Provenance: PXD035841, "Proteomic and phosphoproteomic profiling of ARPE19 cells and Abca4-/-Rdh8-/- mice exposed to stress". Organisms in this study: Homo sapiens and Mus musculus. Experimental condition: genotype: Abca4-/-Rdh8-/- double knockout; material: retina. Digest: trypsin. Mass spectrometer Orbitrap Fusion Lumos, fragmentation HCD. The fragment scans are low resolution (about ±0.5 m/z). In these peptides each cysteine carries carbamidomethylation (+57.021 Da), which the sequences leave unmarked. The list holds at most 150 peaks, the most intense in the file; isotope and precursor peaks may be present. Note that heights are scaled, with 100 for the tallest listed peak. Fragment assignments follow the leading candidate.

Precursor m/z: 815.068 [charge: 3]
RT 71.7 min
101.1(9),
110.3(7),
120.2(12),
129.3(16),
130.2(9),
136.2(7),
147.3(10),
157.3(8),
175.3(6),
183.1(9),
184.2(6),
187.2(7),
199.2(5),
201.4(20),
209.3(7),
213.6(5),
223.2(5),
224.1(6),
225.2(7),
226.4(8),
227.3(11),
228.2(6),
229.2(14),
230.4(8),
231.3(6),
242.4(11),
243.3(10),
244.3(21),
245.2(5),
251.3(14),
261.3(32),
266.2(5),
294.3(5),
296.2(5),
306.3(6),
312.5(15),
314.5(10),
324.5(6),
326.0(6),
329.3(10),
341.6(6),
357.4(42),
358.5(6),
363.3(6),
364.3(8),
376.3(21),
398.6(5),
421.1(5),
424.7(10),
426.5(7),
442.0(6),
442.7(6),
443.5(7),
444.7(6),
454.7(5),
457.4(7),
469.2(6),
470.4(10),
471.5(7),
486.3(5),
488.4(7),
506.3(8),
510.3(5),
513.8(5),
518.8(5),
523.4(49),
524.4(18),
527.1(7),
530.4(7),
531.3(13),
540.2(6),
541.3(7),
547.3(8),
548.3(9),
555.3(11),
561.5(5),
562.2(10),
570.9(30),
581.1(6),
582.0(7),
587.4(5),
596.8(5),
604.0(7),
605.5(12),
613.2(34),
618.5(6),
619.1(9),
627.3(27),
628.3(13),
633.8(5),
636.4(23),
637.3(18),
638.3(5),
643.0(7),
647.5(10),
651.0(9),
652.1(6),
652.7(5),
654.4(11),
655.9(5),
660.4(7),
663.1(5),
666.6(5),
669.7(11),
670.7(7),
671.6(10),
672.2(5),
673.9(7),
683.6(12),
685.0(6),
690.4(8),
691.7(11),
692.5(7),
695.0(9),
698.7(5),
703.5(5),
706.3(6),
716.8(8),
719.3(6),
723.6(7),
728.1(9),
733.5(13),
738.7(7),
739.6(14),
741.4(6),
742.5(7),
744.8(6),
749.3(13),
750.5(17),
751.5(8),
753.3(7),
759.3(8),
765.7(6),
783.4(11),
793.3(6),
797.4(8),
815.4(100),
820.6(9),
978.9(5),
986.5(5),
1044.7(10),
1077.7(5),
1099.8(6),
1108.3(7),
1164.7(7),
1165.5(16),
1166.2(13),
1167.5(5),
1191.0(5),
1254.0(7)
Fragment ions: 147.3: y1 +K | 261.3: y2 +N | 376.3: y3 +D | 523.4: y4 +F | 636.4: y5 +I | 820.6: y7 +AL | 1077.7: y9 +QE | 1108.3: y18++ | 1165.5: y19++ +D | 229.2: b2 +ID | 357.4: b3 +Q | 470.4: b4 +L | 759.3: b6 +EC | 570.9: b9++ +DHQ[Deamidated] | 627.3: b10++ +L | 129.3: y1-H2O | 244.3: y2-NH3 | 201.4: a2 | 329.3: a3 | 110.3: imm. H | 120.2: imm. F | 358.5: b3 13C | 524.4: y4 13C
Call: IDQLECDHQ[Deamidated]LIQEALIFDNK
Reliability: 80%
Runners-up: IDQLECDHQLIQ[Deamidated]EALIFDNK, probability 5%; other, probability 15%
Source protein: Alpha-actinin-1 (Actn1, Q7TPR4) | Residues: 685-704 | Species: Mus musculus | Observed mass: 2442.182 Da